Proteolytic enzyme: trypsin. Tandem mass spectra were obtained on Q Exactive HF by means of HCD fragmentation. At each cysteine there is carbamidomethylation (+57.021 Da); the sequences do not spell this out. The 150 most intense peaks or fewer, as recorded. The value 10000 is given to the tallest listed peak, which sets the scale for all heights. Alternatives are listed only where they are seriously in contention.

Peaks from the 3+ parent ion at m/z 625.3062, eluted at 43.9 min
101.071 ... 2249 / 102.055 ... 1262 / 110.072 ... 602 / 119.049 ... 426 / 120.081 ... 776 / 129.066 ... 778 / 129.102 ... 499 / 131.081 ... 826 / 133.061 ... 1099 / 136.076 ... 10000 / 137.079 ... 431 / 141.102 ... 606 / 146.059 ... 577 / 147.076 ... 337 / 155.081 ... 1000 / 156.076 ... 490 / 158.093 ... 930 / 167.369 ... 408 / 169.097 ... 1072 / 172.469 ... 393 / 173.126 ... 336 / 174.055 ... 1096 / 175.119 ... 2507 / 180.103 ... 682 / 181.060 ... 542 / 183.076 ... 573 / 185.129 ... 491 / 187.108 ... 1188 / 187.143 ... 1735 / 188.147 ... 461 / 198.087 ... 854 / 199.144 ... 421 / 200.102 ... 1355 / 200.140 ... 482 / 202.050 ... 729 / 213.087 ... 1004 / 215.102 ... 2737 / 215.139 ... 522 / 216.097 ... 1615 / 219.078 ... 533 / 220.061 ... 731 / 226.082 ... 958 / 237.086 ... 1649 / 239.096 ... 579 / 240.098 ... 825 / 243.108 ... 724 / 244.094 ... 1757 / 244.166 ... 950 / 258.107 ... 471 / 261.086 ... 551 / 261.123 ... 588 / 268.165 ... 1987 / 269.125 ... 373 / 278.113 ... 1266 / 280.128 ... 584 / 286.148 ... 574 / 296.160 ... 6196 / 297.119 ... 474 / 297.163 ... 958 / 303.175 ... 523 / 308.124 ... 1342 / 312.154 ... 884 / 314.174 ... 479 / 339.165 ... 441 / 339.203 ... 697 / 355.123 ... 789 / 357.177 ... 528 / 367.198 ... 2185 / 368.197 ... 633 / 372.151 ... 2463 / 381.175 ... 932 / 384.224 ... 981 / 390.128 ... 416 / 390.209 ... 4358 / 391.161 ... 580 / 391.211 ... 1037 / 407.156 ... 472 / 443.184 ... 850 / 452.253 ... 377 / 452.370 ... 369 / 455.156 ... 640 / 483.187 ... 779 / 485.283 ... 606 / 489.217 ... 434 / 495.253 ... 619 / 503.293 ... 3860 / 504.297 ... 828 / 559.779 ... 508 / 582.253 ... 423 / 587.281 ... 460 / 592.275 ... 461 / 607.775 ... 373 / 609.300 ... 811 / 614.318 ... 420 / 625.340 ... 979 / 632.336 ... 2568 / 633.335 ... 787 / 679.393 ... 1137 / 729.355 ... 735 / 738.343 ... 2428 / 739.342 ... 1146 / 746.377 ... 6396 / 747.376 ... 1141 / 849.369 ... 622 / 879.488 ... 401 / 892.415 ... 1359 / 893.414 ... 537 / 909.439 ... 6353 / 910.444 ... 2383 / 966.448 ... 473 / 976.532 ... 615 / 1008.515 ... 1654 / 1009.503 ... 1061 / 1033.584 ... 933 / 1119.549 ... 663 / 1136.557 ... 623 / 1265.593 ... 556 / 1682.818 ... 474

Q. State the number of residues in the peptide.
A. It contains 16 residues.

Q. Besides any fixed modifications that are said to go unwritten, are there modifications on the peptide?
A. Yes. Reportable: cyclisation to pyroglutamate on the N-terminus.

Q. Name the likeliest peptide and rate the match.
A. (-17.03)-QALAQNEQVYNELSQR
Probability correct: 99%

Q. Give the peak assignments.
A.
mz,ion
136.076,immonium Y
746.377,y6
909.439,y7
296.160,b3
390.209,y3
503.293,y4
632.336,y5
175.119,y1
372.151,QNE internal
738.343,b7
910.444,y7 isotope
101.071,immonium Q
367.198,b4
268.165,a3
244.094,NE internal
1008.515,y8
216.097,SQ internal
892.415,y7-17
200.102,AQ internal
278.113,YN internal
102.055,immonium E
739.342,b7 isotope
747.376,y6 isotope
391.211,y3 isotope
155.081,a2
384.224,ALAQ internal
226.082,NE-18 internal
297.163,b3 isotope
158.093,y1-17
198.087,SQ-18 internal
504.297,y4 isotope
240.098,EQ-18 internal
609.300,b6
633.335,y5 isotope
729.355,y6-17
243.108,QN internal
339.203,a4
1119.549,y9-17
1136.557,y9
849.369,b8-17
495.253,b5
485.283,y4-18
286.148,y2-17
183.076,b2
1265.593,y10
893.414,y7-17 isotope
357.177,EQV internal
303.175,y2
559.779,y9-18^2
185.129,AL internal
407.156,YNE internal
258.107,EQ internal
592.275,b6-17
339.165,EQV-18 internal
137.079,immonium Y isotope
614.318,y5-18